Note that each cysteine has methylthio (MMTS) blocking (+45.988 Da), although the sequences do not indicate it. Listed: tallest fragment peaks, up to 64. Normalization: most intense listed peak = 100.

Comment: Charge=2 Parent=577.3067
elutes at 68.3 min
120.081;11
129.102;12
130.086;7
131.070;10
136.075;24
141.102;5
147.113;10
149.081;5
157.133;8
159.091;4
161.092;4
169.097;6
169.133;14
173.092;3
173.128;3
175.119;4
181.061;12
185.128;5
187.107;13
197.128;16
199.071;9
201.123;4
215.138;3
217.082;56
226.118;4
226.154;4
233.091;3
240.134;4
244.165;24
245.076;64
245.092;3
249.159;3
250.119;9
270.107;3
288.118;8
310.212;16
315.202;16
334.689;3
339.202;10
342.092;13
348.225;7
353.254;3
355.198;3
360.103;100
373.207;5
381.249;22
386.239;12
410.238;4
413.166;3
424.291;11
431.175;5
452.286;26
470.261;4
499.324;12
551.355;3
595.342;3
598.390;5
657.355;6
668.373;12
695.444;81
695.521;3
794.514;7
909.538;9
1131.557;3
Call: DEDVPVLAAPK
Chance of being right: 0.99
Mods: none | Molecular formula: C51H84N12O18 | Cleavages seen: 9 of 10 | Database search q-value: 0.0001 | Neutral mass: 1152.599 Da | Order taken from the database: D1-E2
Fragment annotation: 147.11 y1+ +K; 244.17 y2+ +P; 315.20 y3+ +A; 386.24 y4+ +A; 499.32 y5+ +L; 598.39 y6+ +V; 695.44 y7+ +P; 348.23 y7++; 794.51 y8+ +V; 909.54 y9+ +D; 245.08 b2+ +DE; 360.10 b3+ +D; 129.10 y1-H2O+; 130.09 y1-NH3+; 226.15 y2-H2O+; 342.09 b3-H2O+; 217.08 a2+; 141.10 int(AP-CO); 157.13 int(LA-CO); 169.10 int(AP); 169.13 int(VP-CO); 185.13 int(LA); 197.13 int(VP); 240.13 int(AAP); 310.21 int(PVL); 381.25 int(PVLA); 452.29 int(PVLAA)

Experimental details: Source organism: Marchantia polymorpha. Proteolysis: trypsin. Fragmentation was carried out by HCD, with Orbitrap Exploris 480 as the instrument.